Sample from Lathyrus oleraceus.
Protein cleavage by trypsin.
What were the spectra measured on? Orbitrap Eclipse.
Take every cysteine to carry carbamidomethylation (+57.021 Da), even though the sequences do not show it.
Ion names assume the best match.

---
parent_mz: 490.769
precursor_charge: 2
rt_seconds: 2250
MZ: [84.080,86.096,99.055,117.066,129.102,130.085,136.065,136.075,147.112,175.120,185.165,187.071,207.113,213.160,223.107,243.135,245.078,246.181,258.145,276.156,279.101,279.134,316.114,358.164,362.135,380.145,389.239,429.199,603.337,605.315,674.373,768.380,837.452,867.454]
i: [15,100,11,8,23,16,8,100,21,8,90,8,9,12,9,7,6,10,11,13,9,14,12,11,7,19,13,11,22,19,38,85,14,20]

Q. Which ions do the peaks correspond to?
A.
84.080: immonium K-NH3
86.096: immonium L/I
129.102: y1-H2O
130.085: y1-NH3
136.075: immonium Y
147.112: y1
185.165: a2
213.160: b2
243.135: internal-LE
258.145: y2-H2O
276.156: y2
362.135: internal-YDT-H2O
380.145: internal-YDT
389.239: y3
605.315: y5
768.380: y6
867.454: y7

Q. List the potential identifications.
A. IVYDTLEK, very strong, 99%

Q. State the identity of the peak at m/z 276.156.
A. m/z 276.156 corresponds to y2, i.e. the last 2 residues (EK), charge 1+.

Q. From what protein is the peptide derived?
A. heme oxygenase (biliverdin-producing) (HO1, Q93VB1, Pisum sativum), residues 126 to 133.